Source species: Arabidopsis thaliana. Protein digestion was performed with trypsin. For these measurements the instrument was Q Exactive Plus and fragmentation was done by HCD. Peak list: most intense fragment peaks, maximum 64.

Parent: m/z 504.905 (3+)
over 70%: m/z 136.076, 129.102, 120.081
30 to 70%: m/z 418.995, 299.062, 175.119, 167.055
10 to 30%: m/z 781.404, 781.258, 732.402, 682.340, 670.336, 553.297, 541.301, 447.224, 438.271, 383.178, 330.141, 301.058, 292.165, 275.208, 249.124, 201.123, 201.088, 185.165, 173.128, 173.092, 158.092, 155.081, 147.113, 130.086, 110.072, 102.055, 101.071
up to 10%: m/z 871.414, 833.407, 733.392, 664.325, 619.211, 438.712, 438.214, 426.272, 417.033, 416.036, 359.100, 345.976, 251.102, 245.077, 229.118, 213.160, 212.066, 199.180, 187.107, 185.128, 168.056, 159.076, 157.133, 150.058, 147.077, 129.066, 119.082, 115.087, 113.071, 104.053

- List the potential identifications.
  NNM[Oxidation]QDLVEDYKK
Estimated probability: 0.99
Lower-ranked matches: none

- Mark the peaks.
  - y1-H2O, 129.102
- immonium Y, 136.076
- y1, 147.113
- y5, 682.340
- immonium E, 102.055
- y3, 438.271
- y1-NH3, 130.086
- immonium Q, 101.071
- y4, 553.297
- y6, 781.404
- y2, 275.208
- b3-NH3, 359.100
- b5, 619.211
- b2-NH3, 212.066
- immonium M, 104.053
- y5-H2O, 664.325

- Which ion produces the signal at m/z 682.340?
  m/z 682.340 is labelled y5, which refers to the last 5 residues (EDYKK), charge 1+.

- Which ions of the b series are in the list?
  b5.